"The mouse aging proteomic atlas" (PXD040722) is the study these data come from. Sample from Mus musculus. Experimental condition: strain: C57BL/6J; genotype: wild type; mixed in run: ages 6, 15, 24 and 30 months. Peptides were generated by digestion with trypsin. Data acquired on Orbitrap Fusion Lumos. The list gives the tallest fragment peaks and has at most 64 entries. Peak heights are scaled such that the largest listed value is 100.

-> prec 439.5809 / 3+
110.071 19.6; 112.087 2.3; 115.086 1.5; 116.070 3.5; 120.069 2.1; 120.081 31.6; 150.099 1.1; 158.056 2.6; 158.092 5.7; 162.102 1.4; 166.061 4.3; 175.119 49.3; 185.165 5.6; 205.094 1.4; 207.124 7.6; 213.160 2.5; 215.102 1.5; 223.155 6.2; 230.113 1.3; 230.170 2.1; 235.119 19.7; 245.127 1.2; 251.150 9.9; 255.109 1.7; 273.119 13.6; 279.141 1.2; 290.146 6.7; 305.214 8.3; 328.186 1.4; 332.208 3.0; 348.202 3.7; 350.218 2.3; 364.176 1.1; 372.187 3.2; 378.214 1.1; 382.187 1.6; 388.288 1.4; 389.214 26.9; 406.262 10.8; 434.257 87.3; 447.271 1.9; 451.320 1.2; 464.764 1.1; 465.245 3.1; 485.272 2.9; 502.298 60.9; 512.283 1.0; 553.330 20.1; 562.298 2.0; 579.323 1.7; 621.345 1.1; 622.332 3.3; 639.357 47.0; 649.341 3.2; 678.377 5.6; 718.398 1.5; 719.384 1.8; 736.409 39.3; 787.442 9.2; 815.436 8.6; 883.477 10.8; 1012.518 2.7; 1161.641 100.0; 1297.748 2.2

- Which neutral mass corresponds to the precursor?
  Multiplying (m/z − 1.00728) by 3 gives a neutral mass of 1315.721 Da.

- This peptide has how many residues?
  The peptide is 8 residues long.

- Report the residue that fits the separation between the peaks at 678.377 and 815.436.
  The match is histidine (H): gap 137.059, residue mass 137.059.

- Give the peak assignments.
  110.071 → immonium H
112.087 → immonium R-17
120.081 → immonium F
158.092 → y1-17
175.119 → y1
185.165 → LV-28 internal
207.124 → PH-28 internal
213.160 → LV internal
215.102 → VD internal
223.155 → HL-28 internal
235.119 → PH internal
245.127 → FP internal
251.150 → HL internal
273.119 → y2-17
290.146 → y2
305.214 → tag ion
328.186 → LVD internal
348.202 → PHL internal
350.218 → HLV internal
372.187 → y3-17
382.187 → FPH internal
389.214 → y3
406.262 → a1
434.257 → b1
447.271 → PHLV internal
464.764 → b5^2+
465.245 → HLVD internal
485.272 → y4-17
502.298 → y4
553.330 → a2
562.298 → PHLVD internal
621.345 → y5-18
622.332 → y5-17
639.357 → y5
678.377 → b3
718.398 → y6-18
719.384 → y6-17
736.409 → y6
787.442 → a4
815.436 → b4
883.477 → y7

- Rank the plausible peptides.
  (tmtpro)-EFPHLVDR
Confidence: 0.99
Close rivals: none

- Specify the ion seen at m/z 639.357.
  Peak at m/z 639.357, assigned y5: the last 5 residues (HLVDR), charge 1+.